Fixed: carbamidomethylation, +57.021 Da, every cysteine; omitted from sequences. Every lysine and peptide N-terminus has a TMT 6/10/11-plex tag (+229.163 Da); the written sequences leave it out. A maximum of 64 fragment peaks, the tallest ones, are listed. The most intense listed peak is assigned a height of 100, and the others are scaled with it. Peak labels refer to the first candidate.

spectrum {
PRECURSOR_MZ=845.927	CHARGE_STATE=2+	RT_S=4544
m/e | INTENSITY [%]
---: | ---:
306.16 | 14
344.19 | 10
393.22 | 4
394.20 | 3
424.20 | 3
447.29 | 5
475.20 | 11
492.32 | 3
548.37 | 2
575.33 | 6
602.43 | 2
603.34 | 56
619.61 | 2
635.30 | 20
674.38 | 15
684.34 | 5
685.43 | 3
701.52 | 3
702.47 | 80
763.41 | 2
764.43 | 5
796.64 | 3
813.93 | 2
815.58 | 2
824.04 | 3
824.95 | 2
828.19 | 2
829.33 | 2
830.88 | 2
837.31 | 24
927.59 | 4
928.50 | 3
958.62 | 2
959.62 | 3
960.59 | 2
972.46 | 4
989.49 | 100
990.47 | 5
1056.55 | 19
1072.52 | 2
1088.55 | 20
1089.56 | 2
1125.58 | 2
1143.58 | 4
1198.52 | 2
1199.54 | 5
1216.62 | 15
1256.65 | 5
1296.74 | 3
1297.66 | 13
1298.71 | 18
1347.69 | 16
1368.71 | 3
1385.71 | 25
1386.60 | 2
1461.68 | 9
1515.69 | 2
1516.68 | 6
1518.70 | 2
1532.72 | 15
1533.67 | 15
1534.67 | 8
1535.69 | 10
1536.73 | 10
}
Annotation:
306.16,y2
548.37,y4
635.30,y5
764.43,y6
989.49,y8
1088.55,y9
1216.62,y10
1347.69,y11
344.19,b1
475.20,b2
603.34,b3
702.47,b4
927.59,b6
1056.55,b7
1143.58,b8
1256.65,b9
1385.71,b10
1516.68,b11
972.46,y8-NH3
1198.52,y10-H2O
1199.54,y10-NH3
684.34,b4-H2O
1125.58,b8-H2O
1368.71,b10-NH3
447.29,a2
575.33,a3
674.38,a4 or y11²⁺
928.50,b6+i
990.47,y8+i
1089.56,y9+i
1386.60,b10+i
Plausible peptides:
#1 NMQVPQESLEMR, 0.99
PTMs: only the fixed ones
Bonds covered: 10 of 11
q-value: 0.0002
Protein's organism: Homo sapiens
Order not fixed by the main ion series: P5-Q6

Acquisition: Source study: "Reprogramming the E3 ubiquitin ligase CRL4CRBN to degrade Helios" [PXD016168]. Derived from Homo sapiens. Sample details: run type: fraction series; strain: Jurkat; material: cells; health: T-cell acute lymphoblastic leukemia cell line; time: 4 hours; tmt channels: vehicle (DMSO) x3, ALV1 1 µM, ALV2 1 µM; fraction: 7. Digested with trypsin. MS instrument: Orbitrap Fusion Lumos | fragmentation: CID. Fragments were measured at unit resolution, so match them within 0.5 m/z.